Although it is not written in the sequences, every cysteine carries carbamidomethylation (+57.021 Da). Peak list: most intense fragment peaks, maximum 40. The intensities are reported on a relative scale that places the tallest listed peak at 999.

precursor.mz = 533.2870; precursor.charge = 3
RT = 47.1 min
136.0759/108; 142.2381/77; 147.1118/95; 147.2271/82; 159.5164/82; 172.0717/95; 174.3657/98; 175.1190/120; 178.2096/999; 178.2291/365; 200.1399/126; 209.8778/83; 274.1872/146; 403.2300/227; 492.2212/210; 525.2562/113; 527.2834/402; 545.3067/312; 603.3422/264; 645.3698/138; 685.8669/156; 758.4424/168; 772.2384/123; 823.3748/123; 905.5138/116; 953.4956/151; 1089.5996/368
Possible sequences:
1. QVGSHPSFLK[+114.0429]EVR (0.99)
Chemical formula: C70H112N22O21
Bonds covered: 8 of 12
Source protein: Zinc finger MYM-type protein 2 (ZMYM2, Q9UBW7)
Location: 504-516
Measured neutral mass: 1596.839 Da
Peak identities:
y(1): 175.1190
a(2): 200.1399
y(2): 274.1872
y(3): 403.2300
b(5)-NH3: 492.2212
precursor-H2O+++: 527.2834
y(8)++: 545.3067
y(4): 645.3698
y(11)++: 685.8669
y(5): 758.4424
b(8)-NH3: 823.3748
y(6): 905.5138
b(9): 953.4956
y(8): 1089.5996

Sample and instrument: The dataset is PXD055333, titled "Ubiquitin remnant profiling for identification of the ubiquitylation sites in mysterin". Sample species: Homo sapiens. Experimental condition: strain: HEK293T; material: cells; genotype: mysterin RING finger mutant (H4014N) overexpression; extract: K-ε-GG ubiquitin remnant peptide enrichment. Peptides were generated by digestion with trypsin. For these measurements the instrument was Orbitrap Fusion Lumos and fragmentation was done by HCD.